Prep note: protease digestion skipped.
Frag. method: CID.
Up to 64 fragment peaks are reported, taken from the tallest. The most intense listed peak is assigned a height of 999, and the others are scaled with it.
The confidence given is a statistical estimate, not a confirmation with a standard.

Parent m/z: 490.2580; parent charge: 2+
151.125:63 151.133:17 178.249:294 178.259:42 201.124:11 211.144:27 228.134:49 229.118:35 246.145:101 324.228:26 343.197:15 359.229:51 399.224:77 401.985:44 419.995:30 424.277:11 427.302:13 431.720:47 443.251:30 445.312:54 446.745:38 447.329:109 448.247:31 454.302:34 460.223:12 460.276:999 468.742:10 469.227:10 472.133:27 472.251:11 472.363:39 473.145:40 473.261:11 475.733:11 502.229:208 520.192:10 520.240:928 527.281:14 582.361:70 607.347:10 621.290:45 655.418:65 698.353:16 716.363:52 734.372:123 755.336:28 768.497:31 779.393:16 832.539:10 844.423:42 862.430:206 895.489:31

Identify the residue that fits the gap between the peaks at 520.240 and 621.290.
Between the peaks lies a gap of 101.050, matching threonine (T), for which the residue mass is 101.048.

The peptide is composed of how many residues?
It contains 9 residues.

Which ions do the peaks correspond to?
246.145 y2, 359.229 y3, 460.276 y4, 607.347 y5, 779.393 y7, 201.124 b2, 520.240 b5, 621.290 b6, 734.372 b7, 862.430 b8, 228.134 y2-H2O, 229.118 y2-NH3, 443.251 y4-NH3, 502.229 b5-H2O, 716.363 b7-H2O, 844.423 b8-H2O, 343.197 internal TIQ

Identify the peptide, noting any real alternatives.
SLDGFTIQV (98%)

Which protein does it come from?
2'-5'-oligoadenylate synthase 2 (OAS2, P29728), residues 123 to 131.

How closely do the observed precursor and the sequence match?
Compared with the calculated m/z (490.2584), the error amounts to -0.8 ppm.

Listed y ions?
y2, y3, y4, y5 and y7.

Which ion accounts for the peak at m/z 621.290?
The ion b6 accounts for m/z 621.290: the first 6 residues (SLDGFT), charge 1+.